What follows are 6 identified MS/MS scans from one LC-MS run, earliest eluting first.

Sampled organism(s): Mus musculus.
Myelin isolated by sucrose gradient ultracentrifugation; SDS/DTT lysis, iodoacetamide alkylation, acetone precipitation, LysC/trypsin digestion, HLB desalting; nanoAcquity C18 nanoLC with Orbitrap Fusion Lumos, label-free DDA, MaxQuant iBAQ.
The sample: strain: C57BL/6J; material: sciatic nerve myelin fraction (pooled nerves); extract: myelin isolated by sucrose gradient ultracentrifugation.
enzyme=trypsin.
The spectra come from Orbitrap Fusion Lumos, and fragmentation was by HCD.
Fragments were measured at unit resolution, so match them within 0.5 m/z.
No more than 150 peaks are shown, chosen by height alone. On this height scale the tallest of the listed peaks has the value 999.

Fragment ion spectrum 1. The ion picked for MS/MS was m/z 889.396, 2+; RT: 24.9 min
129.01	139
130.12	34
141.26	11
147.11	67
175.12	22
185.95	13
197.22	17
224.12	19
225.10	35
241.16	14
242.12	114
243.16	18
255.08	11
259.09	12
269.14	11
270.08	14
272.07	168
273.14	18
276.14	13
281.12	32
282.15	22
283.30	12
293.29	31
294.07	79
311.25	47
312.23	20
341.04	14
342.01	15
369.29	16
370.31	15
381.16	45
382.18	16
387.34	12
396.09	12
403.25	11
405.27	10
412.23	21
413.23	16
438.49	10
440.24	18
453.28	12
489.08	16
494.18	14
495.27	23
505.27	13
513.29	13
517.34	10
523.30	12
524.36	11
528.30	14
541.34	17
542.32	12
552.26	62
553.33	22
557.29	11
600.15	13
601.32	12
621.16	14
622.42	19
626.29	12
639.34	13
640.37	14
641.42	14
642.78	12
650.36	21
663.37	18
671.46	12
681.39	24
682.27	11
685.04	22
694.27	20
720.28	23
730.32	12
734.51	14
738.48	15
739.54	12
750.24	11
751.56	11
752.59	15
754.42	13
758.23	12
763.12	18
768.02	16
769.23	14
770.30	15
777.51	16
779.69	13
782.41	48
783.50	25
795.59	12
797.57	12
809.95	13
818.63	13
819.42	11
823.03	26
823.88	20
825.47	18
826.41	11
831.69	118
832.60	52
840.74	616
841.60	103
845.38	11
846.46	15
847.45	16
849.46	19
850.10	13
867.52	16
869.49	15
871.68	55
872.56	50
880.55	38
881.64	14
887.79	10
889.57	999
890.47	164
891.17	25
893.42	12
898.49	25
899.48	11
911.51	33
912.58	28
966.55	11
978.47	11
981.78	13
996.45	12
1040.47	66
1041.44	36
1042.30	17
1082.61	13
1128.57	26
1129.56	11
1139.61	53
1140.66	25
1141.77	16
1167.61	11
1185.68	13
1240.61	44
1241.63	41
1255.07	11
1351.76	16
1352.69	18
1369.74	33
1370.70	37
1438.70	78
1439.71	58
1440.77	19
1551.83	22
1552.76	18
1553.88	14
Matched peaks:
147.11	y1
294.07	y2
495.27	y4
552.26	y5
681.39	y6
782.41	y7
1040.47	y9
1139.61	y10
1240.61	y11
242.12	b2
639.34	b5
738.48	b6
867.52	b7
996.45	b8
129.01	y1-H2O
276.14	y2-H2O
663.37	y6-H2O
1438.70	y13-H3PO4
1551.83	y14-H3PO4
224.12	b2-H2O
225.10	b2-NH3
311.25	b3-H3PO4
440.24	b4-H3PO4
541.34	b5-H3PO4
640.37	b6-H3PO4
849.46	b7-H2O
898.49	b8-H3PO4
1128.57	b10-H3PO4
1185.68	b11-H3PO4
840.74	p-H3PO4^2+
553.33	y5 iso1
682.27	y6 iso1
783.50	y7 iso1
899.48	b8-H3PO4 iso1
1041.44	y9 iso1
1129.56	b10-H3PO4 iso1
1140.66	y10 iso1
1241.63	y11 iso1
1439.71	y13-H3PO4 iso1
1552.76	y14-H3PO4 iso1
Ranked matches: {"KLS[Phospho]ETVEETEGNSFK": "95%"}
Mods: phosphorylation on S3
Precursor neutral mass: 1776.777 Da
Stretches of unproven order: K1-L2, S3-E4, N12-S13

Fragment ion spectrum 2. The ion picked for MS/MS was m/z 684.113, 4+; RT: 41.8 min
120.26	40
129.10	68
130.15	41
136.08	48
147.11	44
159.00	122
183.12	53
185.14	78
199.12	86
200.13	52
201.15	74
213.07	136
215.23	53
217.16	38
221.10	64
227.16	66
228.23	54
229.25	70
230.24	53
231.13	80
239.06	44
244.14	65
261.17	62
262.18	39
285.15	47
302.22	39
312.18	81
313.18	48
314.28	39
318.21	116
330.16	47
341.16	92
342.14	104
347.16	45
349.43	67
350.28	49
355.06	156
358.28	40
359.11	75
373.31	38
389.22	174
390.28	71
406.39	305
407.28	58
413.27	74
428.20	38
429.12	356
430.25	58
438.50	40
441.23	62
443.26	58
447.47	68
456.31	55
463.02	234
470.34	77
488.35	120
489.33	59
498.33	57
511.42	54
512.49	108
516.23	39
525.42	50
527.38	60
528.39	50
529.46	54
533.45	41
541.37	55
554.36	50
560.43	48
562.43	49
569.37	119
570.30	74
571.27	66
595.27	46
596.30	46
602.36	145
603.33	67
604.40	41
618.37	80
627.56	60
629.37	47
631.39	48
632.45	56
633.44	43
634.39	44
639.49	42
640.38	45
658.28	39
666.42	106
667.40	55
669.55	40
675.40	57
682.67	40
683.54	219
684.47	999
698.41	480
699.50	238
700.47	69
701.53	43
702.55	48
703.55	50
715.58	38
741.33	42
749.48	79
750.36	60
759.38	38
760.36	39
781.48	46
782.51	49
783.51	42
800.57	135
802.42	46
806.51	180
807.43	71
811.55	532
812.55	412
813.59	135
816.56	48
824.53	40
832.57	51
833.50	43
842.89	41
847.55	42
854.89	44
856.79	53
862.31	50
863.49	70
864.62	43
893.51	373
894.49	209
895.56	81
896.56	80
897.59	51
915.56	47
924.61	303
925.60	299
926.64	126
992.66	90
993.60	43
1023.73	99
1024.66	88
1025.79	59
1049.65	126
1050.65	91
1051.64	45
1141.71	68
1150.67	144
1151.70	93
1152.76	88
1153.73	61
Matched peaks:
147.11	y1
261.17	y3
318.21	y4
389.22	y5
488.35	y6
602.36	y7
749.48	y8
806.51	y9
893.51	y10
992.66	y11
1049.65	y12
1150.67	y13
675.40	y15^2+
470.34	b4
569.37	b5
698.41	b6
811.55	b7
406.39	b7^2+
924.61	b8
463.02	b8^2+
1023.73	b9
512.49	b9^2+
627.56	b11^2+
244.14	y3-NH3
120.26	immonium F
603.33	y7 iso1
699.50	b6 iso1
807.43	y9 iso1
894.49	y10 iso1
993.60	y11 iso1
1050.65	y12 iso1
1151.70	y13 iso1
Ranked matches: {"RAELVEIIVETEAQTGVSGFNVAGGGK selected as M+2": "99%"}
Mods: none
Precursor neutral mass: 2732.423 Da (M+2 peak)
Stretches of unproven order: R1-L4, E10-T11, A13-Q14

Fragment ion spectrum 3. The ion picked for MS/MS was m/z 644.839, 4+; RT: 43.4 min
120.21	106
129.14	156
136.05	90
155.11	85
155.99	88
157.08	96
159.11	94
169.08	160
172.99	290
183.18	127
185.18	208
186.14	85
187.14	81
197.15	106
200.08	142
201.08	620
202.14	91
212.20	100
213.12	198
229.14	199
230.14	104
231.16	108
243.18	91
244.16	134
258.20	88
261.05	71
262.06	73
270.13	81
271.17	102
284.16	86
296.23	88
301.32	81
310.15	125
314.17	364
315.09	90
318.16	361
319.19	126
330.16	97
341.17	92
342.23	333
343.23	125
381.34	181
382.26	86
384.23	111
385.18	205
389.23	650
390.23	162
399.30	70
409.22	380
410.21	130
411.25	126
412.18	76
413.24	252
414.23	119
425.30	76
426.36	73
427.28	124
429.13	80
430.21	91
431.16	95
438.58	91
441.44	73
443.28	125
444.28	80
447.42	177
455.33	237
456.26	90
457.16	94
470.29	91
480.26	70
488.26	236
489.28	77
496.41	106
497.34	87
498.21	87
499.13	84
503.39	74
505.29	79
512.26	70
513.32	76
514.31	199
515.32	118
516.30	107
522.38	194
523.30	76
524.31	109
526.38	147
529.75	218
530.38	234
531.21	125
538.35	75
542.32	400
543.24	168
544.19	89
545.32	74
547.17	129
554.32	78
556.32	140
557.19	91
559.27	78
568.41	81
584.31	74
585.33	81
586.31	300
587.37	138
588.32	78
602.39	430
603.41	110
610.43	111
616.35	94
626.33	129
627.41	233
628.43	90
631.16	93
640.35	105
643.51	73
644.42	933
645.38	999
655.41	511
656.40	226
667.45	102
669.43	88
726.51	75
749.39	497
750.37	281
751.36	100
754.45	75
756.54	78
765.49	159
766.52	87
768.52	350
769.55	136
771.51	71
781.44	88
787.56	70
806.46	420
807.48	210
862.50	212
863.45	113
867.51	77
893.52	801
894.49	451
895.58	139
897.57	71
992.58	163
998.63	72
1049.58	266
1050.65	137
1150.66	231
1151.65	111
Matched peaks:
318.16	y4
389.23	y5
488.26	y6
602.39	y7
749.39	y8
806.46	y9
893.52	y10
992.58	y11
1049.58	y12
1150.66	y13
201.08	b2
314.17	b3
413.24	b4
542.32	b5
655.41	b6
768.52	b7
867.51	b8
129.14	y1-H2O
243.18	y3-H2O
470.29	y6-H2O
584.31	y7-H2O
585.33	y7-NH3
524.31	b5-H2O
172.99	a2
390.23	y5 iso1
489.28	y6 iso1
543.24	b5 iso1
603.41	y7 iso1
656.40	b6 iso1
750.37	y8 iso1
769.55	b7 iso1
807.48	y9 iso1
894.49	y10 iso1
1050.65	y12 iso1
1151.65	y13 iso1
Ranked matches: {"AELVEIIVETEAQTGVSGFNVAGGGK selected as M+1": "99%"}
Mods: none
Precursor neutral mass: 2575.327 Da (M+1 peak)
Stretches of unproven order: A1-E2, E9-Q13, G23-K26

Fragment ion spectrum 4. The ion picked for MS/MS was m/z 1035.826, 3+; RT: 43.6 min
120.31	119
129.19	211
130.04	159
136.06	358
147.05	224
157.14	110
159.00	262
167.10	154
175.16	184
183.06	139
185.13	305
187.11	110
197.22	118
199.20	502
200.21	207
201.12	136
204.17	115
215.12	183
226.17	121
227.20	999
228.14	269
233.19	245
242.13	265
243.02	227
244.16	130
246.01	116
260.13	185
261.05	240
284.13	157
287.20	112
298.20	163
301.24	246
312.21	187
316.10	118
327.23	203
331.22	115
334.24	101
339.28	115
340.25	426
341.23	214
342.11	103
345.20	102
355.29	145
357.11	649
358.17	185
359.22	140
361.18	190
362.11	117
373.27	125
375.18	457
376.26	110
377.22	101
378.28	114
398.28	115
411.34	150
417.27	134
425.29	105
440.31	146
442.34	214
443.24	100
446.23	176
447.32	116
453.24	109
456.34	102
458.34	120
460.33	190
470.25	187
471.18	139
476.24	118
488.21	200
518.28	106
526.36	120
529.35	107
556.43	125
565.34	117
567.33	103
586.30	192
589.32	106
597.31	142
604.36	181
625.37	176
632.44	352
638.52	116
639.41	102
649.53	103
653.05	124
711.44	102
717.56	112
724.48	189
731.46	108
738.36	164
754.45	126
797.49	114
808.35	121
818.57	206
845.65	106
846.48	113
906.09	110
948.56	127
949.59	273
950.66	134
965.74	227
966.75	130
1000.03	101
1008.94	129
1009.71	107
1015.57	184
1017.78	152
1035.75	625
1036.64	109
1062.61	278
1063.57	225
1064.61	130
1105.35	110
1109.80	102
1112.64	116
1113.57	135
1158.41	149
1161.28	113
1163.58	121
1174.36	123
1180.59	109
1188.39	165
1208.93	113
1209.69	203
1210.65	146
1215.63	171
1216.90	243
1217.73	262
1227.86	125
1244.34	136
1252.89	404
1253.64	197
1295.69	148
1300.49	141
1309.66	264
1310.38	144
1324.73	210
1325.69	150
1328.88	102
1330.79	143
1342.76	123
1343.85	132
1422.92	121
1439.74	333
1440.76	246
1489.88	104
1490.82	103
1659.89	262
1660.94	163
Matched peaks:
147.05	y1
260.13	y2
361.18	y3
476.24	y4
604.36	y5
717.56	y6
818.57	y7
1112.64	y9
1342.76	y11
1489.88	y12
1008.94	y16^2+
1252.89	y21^2+
1422.92	y24^2+
261.05	b2
375.18	b3
488.21	b4
808.35	b14^2+
357.11	b3-H2O
470.25	b4-H2O
233.19	a2
1324.73	b12 or y11-H2O
136.06	immonium Y
358.17	b3-H2O iso1
376.26	b3 iso1
1490.82	y12 iso1
Ranked matches: {"EMNLIATDAEHVYQFDDFFTLQDTLK selected as M+1": "99%"}
Mods: none
Precursor neutral mass: 3104.456 Da (M+1 peak)
Stretches of unproven order: E1-M2, A6-E10, H11-Q14

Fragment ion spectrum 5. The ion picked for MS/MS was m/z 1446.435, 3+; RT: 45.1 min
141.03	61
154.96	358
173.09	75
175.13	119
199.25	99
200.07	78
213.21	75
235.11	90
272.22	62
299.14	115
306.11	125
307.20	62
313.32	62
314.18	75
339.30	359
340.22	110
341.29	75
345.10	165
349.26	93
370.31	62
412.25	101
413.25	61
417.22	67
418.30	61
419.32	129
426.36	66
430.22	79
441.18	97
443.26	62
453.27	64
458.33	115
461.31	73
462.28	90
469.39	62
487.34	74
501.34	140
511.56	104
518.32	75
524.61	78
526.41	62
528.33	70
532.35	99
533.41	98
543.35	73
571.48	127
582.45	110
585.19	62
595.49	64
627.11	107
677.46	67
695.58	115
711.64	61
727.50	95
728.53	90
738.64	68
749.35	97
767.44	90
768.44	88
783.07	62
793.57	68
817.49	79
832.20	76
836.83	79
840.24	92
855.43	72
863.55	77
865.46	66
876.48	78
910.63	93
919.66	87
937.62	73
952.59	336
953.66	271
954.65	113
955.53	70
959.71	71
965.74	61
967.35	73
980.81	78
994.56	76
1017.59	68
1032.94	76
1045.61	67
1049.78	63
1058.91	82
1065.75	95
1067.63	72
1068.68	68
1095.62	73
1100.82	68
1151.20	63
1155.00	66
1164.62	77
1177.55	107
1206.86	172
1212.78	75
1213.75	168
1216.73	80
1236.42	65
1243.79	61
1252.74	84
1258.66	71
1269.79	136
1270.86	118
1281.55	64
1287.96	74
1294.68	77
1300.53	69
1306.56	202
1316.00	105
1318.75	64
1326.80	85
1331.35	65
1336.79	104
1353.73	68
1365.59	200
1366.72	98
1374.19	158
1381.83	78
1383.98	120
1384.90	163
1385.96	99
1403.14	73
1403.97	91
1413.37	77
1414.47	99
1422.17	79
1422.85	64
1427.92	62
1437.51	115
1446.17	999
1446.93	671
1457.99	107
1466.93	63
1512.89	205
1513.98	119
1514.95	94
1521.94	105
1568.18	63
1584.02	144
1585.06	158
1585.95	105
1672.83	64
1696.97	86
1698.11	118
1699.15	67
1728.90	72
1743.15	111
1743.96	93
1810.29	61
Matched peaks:
175.13	y1
345.10	y3
458.33	y4
571.48	y5
855.43	y7
952.59	y8
1065.75	y9
1212.78	y10
1269.79	y11
1384.90	y12
1585.06	y14
1698.11	y15
1336.79	y23^2+
1365.59	y24^2+
1422.17	y25^2+
1728.90	y31^2+
314.18	b3
461.31	b4
532.35	b5
695.58	b6
1294.68	b12
1422.85	b13
1058.91	b20^2+
1213.75	b22^2+
443.26	b4-H2O
677.46	b6-H2O
1164.62	b11-NH3
199.25	a2
1270.86	y11 iso1
1385.96	y12 iso1
1585.95	y14 iso1
1699.15	y15 iso1
Ranked matches: {"LISM[Oxidation]AYGQIGMIQALGGFFTYFVILAEN[Deamidated]GFLPFHLLGIR selected as M+2": "85%"}
Mods: oxidation on M4 and deamidation on N28
Precursor neutral mass: 4336.283 Da (M+2 peak)
Stretches of unproven order: L1-S3, G7-Q8, I9-I12, G17-T20, Y21-F22, V23-I24, A26-E27, F33-H34, G37-I38

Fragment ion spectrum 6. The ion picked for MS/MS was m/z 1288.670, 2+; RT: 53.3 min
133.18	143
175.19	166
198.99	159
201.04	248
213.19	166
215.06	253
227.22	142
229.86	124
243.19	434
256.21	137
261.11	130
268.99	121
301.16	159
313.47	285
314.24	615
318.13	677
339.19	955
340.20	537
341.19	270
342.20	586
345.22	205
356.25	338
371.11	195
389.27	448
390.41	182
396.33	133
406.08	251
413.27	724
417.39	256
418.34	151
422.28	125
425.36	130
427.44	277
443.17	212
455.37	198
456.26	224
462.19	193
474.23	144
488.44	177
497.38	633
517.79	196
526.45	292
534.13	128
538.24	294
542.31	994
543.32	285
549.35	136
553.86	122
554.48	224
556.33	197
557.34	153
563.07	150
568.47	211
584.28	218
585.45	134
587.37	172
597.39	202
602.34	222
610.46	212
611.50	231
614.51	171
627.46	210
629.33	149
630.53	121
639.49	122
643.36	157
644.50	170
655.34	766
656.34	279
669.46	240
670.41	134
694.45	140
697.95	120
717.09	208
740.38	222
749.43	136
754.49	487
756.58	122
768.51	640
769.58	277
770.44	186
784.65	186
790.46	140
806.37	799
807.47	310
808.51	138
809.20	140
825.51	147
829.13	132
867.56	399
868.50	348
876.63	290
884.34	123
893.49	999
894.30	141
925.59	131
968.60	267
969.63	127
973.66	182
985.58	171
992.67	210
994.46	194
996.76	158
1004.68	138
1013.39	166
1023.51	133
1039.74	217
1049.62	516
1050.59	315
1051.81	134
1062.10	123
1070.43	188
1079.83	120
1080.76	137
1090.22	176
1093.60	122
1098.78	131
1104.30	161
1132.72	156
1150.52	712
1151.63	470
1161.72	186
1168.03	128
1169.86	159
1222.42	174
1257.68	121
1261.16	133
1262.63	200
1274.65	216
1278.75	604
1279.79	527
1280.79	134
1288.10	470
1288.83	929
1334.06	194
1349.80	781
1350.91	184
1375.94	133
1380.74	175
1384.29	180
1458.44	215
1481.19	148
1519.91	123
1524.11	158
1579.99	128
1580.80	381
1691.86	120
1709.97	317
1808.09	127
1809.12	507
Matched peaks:
261.11	y3
318.13	y4
389.27	y5
488.44	y6
602.34	y7
749.43	y8
806.37	y9
893.49	y10
992.67	y11
1049.62	y12
1150.52	y13
1278.75	y14
1349.80	y15
790.46	y17^2+
201.04	b2
314.24	b3
413.27	b4
542.31	b5
655.34	b6
768.51	b7
867.56	b8
243.19	y3-H2O
301.16	y4-NH3
1691.86	y18-NH3
627.46	a6
968.60	a9
543.32	b5 iso1
656.34	b6 iso1
769.58	b7 iso1
807.47	y9 iso1
894.30	y10 iso1
1050.59	y12 iso1
1151.63	y13 iso1
1279.79	y14 iso1
1350.91	y15 iso1
Ranked matches: {"AELVEIIVETEAQTGVSGFNVAGGGK selected as M+1": "98%"}
Mods: none
Precursor neutral mass: 2575.325 Da (M+1 peak)
Stretches of unproven order: A1-E2, T10-E11, G24-K26